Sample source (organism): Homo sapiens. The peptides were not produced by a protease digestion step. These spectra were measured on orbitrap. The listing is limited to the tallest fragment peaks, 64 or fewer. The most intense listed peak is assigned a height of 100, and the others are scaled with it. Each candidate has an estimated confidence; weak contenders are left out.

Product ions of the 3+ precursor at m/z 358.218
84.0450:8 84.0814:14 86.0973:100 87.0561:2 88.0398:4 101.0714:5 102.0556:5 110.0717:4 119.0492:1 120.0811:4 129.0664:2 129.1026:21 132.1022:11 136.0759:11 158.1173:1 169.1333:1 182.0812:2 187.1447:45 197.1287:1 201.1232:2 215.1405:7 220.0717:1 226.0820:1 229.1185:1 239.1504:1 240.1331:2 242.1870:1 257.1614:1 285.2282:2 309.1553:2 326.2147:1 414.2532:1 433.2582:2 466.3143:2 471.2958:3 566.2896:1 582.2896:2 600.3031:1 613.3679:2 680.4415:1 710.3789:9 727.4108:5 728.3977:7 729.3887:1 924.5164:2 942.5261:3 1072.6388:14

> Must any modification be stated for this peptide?
Negative.

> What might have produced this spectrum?
TLKQKVENL - very high

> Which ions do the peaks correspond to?
132.10 is y1; 215.14 is b2; 471.30 is b4; 414.25 is b7++; 229.12 is y2-NH3; 197.13 is b2-H2O; 680.44 is b6-H2O; 924.52 is b8-NH3; 187.14 is a2; 1072.64 is precursor; 242.19 is LK internal; 257.16 is KQ internal; 84.05 is immonium E-H2O; 84.08 is immonium K-NH3; 86.10 is immonium L/I; 87.06 is immonium N; 101.07 is immonium Q; 102.06 is immonium E